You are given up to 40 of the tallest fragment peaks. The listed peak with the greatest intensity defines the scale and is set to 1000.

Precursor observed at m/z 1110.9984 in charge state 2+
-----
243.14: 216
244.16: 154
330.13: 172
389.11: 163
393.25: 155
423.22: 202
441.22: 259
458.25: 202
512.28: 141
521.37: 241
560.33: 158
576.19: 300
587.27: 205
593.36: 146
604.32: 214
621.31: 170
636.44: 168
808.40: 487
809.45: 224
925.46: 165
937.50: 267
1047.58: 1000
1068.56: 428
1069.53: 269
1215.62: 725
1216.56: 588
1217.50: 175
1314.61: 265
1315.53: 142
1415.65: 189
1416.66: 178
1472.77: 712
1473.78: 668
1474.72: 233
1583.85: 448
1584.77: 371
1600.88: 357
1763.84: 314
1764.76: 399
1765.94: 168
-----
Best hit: GSANQYQGTVFMEGDDQFVK (99%)
Theoretical neutral mass: 2219.9793 Da; Precursor mass error: +1.3 ppm; Explained intensity: 66%; Bond coverage: 13 of 19; Measured neutral mass: 2219.982 Da; Stretches of unproven order: G1-N4, G14-D15, F18-K20
Matched peaks:
330.13 → b4
393.25 → y3
441.22 → b5-NH3
458.25 → b5
521.37 → y4
593.36 → a6
604.32 → b6-NH3
621.31 → b6
636.44 → y5
808.40 → y7
809.45 → y7 iso1
937.50 → y8
1068.56 → y9
1069.53 → y9 iso1
1215.62 → y10
1216.56 → y10 iso1
1314.61 → y11
1315.53 → y11 iso1
1415.65 → y12
1416.66 → y12 iso1
1472.77 → y13
1473.78 → y13 iso1
1600.88 → y14
1763.84 → y15
1764.76 → y15 iso1

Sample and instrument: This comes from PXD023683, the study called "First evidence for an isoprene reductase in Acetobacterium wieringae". Experimental condition: organism: enrichment culture (Acetobacterium wieringae and Comamonas sp.); material: cells; medium: H2/bicarbonate minimal medium; treatment: no isoprene; time: 10 days. Cleaved with trypsin. Instrument: Orbitrap Fusion Lumos, HCD. Fragment masses are of low resolution, good to about 0.5 m/z.